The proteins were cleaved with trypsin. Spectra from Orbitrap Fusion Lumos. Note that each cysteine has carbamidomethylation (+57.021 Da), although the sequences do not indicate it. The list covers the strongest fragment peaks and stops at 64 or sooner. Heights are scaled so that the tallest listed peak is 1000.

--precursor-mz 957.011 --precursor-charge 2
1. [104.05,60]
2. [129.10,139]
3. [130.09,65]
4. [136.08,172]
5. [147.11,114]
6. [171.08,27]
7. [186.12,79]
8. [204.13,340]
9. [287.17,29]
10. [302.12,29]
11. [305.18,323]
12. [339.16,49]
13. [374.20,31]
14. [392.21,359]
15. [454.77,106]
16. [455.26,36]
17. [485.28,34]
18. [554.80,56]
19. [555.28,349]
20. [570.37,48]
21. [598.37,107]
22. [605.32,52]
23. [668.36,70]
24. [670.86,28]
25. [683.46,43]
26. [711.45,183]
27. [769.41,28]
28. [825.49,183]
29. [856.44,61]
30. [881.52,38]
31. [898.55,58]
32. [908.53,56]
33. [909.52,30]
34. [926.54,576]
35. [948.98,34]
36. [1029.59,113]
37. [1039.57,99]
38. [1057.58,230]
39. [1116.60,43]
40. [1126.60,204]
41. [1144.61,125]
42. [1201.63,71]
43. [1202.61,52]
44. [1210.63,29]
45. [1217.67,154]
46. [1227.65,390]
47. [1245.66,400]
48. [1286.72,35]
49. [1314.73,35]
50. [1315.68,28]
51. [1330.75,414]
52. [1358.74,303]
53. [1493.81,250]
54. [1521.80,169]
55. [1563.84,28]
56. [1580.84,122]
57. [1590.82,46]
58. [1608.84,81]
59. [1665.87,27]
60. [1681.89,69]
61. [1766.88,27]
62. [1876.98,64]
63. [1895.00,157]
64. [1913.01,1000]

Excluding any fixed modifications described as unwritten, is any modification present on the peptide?
None to report.

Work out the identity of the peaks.
147.11 y(1) +K, 204.13 y(2) +G, 305.18 y(3) +T, 392.21 y(4) +S, 555.28 y(5) +Y, 668.36 y(6) +I, 769.41 y(7) +T, 856.44 y(8) +S, 485.28 b(4), 598.37 b(5) +I, 711.45 b(6) +L, 825.49 b(7) +N, 926.54 b(8) +T, 1057.58 b(9) +M, 1144.61 b(10) +S, 1245.66 b(11) +T, 1358.74 b(12) +I, 1521.80 b(13) +Y, 1608.84 b(14) +S, 129.10 y(1)-H2O, 130.09 y(1)-NH3, 186.12 y(2)-H2O, 287.17 y(3)-H2O, 374.20 y(4)-H2O, 908.53 b(8)-H2O, 909.52 b(8)-NH3, 454.77 b(8)-H2O²⁺, 455.26 b(8)-NH3²⁺, 1039.57 b(9)-H2O, 1126.60 b(10)-H2O, 1227.65 b(11)-H2O, 1590.82 b(14)-H2O, 570.37 a(5), 683.46 a(6), 898.55 a(8), 1029.59 a(9), 1217.67 a(11), 1330.75 a(12), 1493.81 a(13), 1580.84 a(14), 1913.01 p, 104.05 Imm-M, 136.08 Imm-Y

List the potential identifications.
RLNTILNTMSTIYSTGK
How sure: confident
Lower-ranked matches: nothing close

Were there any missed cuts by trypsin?
n = 1; after R1.

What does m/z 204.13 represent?
The peak at m/z 204.13 belongs to y(2), i.e. the last 2 residues (GK), charge 1+.

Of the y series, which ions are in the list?
y1, y2, y3, y4, y5, y6, y7 and y8.

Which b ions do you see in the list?
b4, b5, b6, b7, b8, b9, b10, b11, b12, b13 and b14.